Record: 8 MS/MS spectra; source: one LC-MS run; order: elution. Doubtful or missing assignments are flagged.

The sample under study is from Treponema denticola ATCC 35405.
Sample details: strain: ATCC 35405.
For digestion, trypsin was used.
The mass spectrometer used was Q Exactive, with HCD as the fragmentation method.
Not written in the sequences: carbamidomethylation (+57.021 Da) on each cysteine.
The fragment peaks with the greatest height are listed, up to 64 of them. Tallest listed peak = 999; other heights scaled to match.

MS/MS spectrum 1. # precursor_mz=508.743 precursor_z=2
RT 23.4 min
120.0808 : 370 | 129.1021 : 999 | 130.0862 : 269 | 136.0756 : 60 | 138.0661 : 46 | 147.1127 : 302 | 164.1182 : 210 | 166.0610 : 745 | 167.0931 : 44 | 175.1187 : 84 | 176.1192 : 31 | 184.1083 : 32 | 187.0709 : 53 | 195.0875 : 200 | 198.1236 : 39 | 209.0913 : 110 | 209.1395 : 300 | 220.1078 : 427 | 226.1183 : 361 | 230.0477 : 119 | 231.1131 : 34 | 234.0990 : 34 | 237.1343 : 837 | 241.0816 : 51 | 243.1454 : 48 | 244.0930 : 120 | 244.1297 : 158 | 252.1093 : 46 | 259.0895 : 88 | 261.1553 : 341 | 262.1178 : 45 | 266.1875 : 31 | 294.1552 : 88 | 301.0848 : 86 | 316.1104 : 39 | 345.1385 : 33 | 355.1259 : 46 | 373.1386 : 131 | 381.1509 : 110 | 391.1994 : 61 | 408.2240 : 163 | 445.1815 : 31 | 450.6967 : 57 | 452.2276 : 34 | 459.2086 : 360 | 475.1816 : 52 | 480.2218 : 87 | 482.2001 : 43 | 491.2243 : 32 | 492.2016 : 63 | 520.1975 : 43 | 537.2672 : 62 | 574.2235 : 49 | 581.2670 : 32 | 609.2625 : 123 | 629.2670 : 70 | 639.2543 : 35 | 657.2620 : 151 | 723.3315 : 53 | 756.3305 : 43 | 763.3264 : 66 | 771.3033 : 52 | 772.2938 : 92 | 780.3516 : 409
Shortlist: {"VHGGEEFNK": "99%"}
Modified residues: none | Elemental formula: C44H65N13O15 | Matched intensity: 62% | Neutral mass: 1015.471 Da
Matched peaks: y1 at 147.1127; y2 at 261.1553; y3 at 408.2240; y4 at 537.2672; y6 at 723.3315; y7 at 780.3516; y8++ at 459.2086; b2 at 237.1343; b3 at 294.1552; b5 at 480.2218; b6 at 609.2625; b7 at 756.3305; y1-H2O at 129.1021; y1-NH3 at 130.0862; y2-H2O at 243.1454; y2-NH3 at 244.1297; y3-NH3 at 391.1994; y7-NH3 at 763.3264; y8-NH3++ at 450.6967; a2 at 209.1395; a5 at 452.2276; a6 at 581.2670; int. HG-CO at 167.0931; int. GE at 187.0709; int. HG at 195.0875; int. GGE at 244.0930; int. HGG at 252.1093; int. FN at 262.1178; int. HGGE at 381.1509; immonium F at 120.0808

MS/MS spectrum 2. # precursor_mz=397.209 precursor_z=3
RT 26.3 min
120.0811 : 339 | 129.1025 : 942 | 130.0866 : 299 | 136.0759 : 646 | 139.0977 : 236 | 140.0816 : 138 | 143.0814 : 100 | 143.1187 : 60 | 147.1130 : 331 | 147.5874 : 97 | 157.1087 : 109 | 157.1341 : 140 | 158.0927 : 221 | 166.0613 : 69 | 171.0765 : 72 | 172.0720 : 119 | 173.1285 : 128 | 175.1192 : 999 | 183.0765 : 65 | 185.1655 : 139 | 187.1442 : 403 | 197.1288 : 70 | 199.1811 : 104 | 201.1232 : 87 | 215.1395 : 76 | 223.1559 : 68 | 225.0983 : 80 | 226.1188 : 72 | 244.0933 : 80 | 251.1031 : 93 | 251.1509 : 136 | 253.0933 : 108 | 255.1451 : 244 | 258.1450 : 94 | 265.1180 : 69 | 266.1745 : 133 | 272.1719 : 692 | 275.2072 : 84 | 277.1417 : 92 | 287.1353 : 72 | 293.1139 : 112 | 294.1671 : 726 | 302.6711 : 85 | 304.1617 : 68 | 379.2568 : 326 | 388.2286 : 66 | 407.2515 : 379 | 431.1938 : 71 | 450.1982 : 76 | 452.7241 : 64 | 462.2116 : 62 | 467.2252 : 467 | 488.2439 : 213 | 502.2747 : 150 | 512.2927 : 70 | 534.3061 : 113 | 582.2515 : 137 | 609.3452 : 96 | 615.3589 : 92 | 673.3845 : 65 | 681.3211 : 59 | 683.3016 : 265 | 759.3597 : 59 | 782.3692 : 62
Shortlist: {"RHIVTDYER with an M+1 precursor": "99%"}
Modified residues: none | Elemental formula: C51H81N17O16 | Matched intensity: 41% | Neutral mass: 1188.605 Da (M+1 peak)
Matched peaks: y1 at 175.1192; y2 at 304.1617; y3 at 467.2252; y4 at 582.2515; y5 at 683.3016; y6 at 782.3692; b2 at 294.1671; b2++ at 147.5874; b3 at 407.2515; y1-H2O at 157.1087; y1-NH3 at 158.0927; y2-NH3 at 287.1353; y3-NH3 at 450.1982; b2-NH3 at 277.1417; a2 at 266.1745; a3 at 379.2568; immonium Y at 136.0759

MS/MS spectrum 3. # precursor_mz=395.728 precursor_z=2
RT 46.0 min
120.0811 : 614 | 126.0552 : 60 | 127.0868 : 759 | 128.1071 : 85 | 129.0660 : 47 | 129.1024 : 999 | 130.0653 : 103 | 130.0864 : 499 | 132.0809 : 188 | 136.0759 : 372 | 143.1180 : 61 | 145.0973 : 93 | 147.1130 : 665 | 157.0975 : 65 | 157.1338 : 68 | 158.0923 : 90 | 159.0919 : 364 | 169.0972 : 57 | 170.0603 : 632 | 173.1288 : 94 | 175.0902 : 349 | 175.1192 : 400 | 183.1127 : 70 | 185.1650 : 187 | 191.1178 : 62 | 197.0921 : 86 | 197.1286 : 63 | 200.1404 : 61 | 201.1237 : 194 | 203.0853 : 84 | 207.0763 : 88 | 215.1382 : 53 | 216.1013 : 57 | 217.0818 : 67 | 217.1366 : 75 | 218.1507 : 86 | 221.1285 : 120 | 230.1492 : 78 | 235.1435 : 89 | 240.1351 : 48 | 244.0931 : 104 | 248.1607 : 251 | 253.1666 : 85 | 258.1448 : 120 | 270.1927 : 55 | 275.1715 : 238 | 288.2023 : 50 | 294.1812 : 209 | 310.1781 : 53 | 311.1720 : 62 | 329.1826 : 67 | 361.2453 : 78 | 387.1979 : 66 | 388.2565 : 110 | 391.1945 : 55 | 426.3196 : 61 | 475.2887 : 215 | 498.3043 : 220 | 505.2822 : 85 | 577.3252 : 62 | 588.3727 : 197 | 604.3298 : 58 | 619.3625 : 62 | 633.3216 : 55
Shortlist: {"[+26.0157]-QSAAIFK": "40%"}
Neutral mass: 789.441 Da
Matched peaks: y1 at 147.1130; y2 at 294.1812; y5++ at 275.1715; y1-H2O at 129.1024; y1-NH3 at 130.0864; y6-NH3++ at 310.1781; a1 at 127.0868; immonium F at 120.0811

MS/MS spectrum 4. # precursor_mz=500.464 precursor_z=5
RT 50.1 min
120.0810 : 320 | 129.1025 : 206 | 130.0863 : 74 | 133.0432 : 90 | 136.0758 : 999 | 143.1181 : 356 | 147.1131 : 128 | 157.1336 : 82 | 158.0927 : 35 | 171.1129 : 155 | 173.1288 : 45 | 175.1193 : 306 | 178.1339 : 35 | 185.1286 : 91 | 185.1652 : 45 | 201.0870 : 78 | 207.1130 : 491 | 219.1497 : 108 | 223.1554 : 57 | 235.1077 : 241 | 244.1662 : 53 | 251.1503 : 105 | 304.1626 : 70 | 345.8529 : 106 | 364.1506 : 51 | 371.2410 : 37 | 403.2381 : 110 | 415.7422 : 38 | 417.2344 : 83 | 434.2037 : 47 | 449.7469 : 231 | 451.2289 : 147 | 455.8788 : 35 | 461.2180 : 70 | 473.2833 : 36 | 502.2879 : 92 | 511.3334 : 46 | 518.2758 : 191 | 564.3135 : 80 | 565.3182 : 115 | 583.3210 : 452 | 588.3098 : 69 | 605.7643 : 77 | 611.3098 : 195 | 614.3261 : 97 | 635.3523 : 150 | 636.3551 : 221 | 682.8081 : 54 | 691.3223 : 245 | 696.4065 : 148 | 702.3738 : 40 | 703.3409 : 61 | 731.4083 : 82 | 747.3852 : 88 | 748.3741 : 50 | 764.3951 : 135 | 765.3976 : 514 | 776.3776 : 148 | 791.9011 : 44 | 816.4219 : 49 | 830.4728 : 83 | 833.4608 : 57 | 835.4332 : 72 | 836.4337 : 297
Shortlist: {"LTRPDLHLGLCGEHGARPENVR with an M+1 precursor": "99%"}
Modified residues: only the fixed ones | Elemental formula: C105H173N37O32S | Matched intensity: 29% | Neutral mass: 2497.284 Da (M+1 peak)
Matched peaks: y1 at 175.1193; y5 at 614.3261; y8++ at 449.7469; y9++ at 518.2758; y9+++ at 345.8529; y11++ at 611.3098; y12++ at 691.3223; y12+++ at 461.2180; y14++ at 776.3776; b3 at 371.2410; b5 at 583.3210; b6 at 696.4065; b7 at 833.4608; b7++ at 417.2344; b9++ at 502.2879; y1-NH3 at 158.0927; y12-NH3++ at 682.8081; b14-NH3++ at 791.9011; immonium C(cam) at 133.0432

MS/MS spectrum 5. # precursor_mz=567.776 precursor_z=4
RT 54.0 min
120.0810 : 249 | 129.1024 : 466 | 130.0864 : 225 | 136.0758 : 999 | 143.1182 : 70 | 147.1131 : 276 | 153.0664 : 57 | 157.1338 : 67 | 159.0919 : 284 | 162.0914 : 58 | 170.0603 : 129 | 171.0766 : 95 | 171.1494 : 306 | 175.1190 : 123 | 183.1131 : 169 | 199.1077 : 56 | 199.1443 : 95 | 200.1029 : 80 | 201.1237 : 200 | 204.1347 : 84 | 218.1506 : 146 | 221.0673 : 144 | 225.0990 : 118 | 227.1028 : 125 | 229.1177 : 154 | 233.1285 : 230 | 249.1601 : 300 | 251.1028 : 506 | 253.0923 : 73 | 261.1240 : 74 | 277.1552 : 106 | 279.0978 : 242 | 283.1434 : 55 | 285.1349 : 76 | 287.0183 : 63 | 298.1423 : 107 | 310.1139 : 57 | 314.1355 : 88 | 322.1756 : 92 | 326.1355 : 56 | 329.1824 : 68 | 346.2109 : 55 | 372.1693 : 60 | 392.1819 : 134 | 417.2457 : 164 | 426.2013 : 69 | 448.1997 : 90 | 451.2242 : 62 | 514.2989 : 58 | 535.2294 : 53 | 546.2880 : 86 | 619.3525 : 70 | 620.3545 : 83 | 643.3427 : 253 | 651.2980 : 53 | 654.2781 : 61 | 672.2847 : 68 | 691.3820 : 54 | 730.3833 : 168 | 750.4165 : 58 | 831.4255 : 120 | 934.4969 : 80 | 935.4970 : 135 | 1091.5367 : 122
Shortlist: {"LDYIYFHSHPYTSPEAQAK with an M+1 precursor": "99%"}
Modified residues: none | Elemental formula: C106H147N25O31 | Matched intensity: 49% | Neutral mass: 2267.075 Da (M+1 peak)
Matched peaks: y1 at 147.1131; y2 at 218.1506; y3 at 346.2109; y4 at 417.2457; y5 at 546.2880; y6 at 643.3427; y6++ at 322.1756; y7 at 730.3833; y8 at 831.4255; y10 at 1091.5367; b2 at 229.1177; b3 at 392.1819; y1-H2O at 129.1024; y1-NH3 at 130.0864; y3-NH3 at 329.1824; a2 at 201.1237; int. PEA at 298.1423; int. SPE at 314.1355; int. FHS at 372.1693; int. PEAQ at 426.2013; int. YFH at 448.1997; int. YFHS at 535.2294; immonium F at 120.0810; immonium Y at 136.0758

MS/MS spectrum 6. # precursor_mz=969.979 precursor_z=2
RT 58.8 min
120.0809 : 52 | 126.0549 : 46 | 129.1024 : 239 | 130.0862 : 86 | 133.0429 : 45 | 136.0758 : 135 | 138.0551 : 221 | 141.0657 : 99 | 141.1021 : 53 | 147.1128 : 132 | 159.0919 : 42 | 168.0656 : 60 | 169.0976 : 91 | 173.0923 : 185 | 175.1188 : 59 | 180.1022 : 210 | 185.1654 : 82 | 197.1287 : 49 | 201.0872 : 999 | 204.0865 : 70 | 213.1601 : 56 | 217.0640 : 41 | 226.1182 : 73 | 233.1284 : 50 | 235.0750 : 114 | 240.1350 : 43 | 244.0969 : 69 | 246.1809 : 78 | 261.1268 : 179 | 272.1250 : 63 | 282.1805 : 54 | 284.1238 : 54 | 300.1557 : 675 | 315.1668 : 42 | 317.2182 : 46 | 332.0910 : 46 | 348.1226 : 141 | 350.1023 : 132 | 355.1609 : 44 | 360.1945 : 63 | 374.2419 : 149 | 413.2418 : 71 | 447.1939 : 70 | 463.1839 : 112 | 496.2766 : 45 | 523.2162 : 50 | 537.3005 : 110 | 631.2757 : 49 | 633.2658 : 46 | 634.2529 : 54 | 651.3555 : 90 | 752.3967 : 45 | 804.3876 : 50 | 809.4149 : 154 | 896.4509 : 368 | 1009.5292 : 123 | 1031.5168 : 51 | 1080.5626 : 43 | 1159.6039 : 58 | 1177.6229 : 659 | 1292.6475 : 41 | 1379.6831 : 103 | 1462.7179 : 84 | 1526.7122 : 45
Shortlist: {"GE[+14.0157]VIM[+15.9949]SDPAISGTNYGAVK": "90%"}
Modified residues: methylation on E2 and oxidation on M5 | Elemental formula: C83H135N21O30S | Matched intensity: 76% | Neutral mass: 1937.943 Da
Matched peaks: y1 at 147.1128; y2 at 246.1809; y3 at 317.2182; y4 at 374.2419; y5 at 537.3005; y6 at 651.3555; y7 at 752.3967; y8 at 809.4149; y9 at 896.4509; y10 at 1009.5292; y11 at 1080.5626; y12 at 1177.6229; y13 at 1292.6475; y14 at 1379.6831; y15 at 1526.7122; b2 at 201.0872; b3 at 300.1557; b4 at 413.2418; y1-H2O at 129.1024; y1-NH3 at 130.0862; y12-H2O at 1159.6039; y15-CH4SO at 1462.7179; b5-CH4SO at 496.2766; a2 at 173.0923; int. PA-CO at 141.1021; int. PA at 169.0976; int. VI-CO at 185.1654; int. VI at 213.1601; int. M[+15.9949]S-H2O at 217.0640; int. M[+15.9949]S at 235.0750; int. IM[+15.9949] at 261.1268; int. PAI at 282.1805; int. DPA at 284.1238; int. M[+15.9949]SD-H2O at 332.0910; int. M[+15.9949]SD at 350.1023; int. VIM[+15.9949] at 360.1945; int. IM[+15.9949]SD at 463.1839; immonium Y at 136.0758

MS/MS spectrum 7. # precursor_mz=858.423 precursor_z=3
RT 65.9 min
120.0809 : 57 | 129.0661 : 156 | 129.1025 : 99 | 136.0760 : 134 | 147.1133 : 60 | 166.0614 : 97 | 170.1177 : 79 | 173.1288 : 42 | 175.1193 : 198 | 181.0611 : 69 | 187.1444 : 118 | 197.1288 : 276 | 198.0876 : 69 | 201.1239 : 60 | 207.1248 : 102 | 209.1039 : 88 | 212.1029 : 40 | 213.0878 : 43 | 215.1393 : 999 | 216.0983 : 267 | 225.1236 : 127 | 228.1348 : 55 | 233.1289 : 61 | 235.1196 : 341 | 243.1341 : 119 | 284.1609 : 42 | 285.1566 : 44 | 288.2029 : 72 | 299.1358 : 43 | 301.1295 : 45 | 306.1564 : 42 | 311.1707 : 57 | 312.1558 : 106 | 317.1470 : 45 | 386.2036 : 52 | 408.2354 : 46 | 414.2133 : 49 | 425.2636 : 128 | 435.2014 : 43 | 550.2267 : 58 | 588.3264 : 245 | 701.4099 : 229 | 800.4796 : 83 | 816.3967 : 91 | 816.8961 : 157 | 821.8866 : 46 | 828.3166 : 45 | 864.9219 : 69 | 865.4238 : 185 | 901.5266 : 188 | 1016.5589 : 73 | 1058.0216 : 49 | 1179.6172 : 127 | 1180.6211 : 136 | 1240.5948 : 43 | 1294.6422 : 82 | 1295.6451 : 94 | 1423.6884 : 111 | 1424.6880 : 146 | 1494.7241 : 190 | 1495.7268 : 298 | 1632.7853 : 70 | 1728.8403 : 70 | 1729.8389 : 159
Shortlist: {"EISQTGLNPHAEDYDTVIYHLR with an M+2 precursor": "80%", "EISQTGLN[+0.9840]PHAEDYDTVIYHLR with an M+1 precursor": "15%"}
The extra dalton could be deamidation or an isotope peak.
Neutral mass: 2572.247 Da (M+2 peak)
Matched peaks, assuming the first: y1 at 175.1193; y2 at 288.2029; y3 at 425.2636; y4 at 588.3264; y5 at 701.4099; y6 at 800.4796; y7 at 901.5266; y8 at 1016.5589; y9 at 1179.6172; y10 at 1294.6422; y11 at 1423.6884; y12 at 1494.7241; y13++ at 816.3967; y14 at 1728.8403; y14++ at 864.9219; b2 at 243.1341; y3-NH3 at 408.2354; b2-H2O at 225.1236; b3-H2O at 312.1558; a2 at 215.1393; int. IS-CO at 173.1288; int. SQ-H2O at 198.0876; int. IS at 201.1239; int. PH-CO at 207.1248; int. HA at 209.1039; int. NP at 212.1029; int. SQ at 216.0983; int. LN at 228.1348; int. PH at 235.1196; int. GLN at 285.1566; int. SQT-H2O at 299.1358; int. YH at 301.1295; int. PHA at 306.1564; int. SQT at 317.1470; int. TGLN at 386.2036; int. IYH at 414.2133; int. PHAE at 435.2014; int. PHAED at 550.2267; immonium Y at 136.0760; y13++ isotope at 816.8961; y14++ isotope at 865.4238; y9 isotope at 1180.6211; y10 isotope at 1295.6451; y11 isotope at 1424.6880; y12 isotope at 1495.7268; y14 isotope at 1729.8389

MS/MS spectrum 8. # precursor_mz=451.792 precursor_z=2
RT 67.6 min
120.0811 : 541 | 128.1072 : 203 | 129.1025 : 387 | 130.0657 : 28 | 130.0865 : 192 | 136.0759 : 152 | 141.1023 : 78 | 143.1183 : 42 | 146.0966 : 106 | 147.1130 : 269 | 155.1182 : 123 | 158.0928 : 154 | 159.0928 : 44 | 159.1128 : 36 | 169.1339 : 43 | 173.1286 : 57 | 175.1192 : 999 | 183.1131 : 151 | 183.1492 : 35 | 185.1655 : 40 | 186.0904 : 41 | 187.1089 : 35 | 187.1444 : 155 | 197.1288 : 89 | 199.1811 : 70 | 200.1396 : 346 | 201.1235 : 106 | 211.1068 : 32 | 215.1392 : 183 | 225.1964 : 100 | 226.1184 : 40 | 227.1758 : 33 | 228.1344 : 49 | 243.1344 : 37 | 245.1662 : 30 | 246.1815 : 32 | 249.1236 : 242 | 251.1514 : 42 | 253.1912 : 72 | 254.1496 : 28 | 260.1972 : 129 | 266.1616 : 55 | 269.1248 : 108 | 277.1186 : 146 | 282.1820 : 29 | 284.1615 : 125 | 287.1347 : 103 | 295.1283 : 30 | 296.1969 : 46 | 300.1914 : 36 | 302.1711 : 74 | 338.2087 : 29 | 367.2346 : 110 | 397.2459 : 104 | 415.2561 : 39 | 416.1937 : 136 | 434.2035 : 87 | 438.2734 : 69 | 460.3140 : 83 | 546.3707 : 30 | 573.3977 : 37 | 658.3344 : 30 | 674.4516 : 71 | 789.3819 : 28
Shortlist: {"NLTLSLIK with an M+1 precursor": "99%"}
Modified residues: none | Elemental formula: C41H76N10O12 | Matched intensity: 22% | Neutral mass: 901.569 Da (M+1 peak)
Matched peaks: y1 at 147.1130; y2 at 260.1972; y4 at 460.3140; y5 at 573.3977; y6 at 674.4516; b2 at 228.1344; y1-H2O at 129.1025; y1-NH3 at 130.0865; b2-NH3 at 211.1068; a2 at 200.1396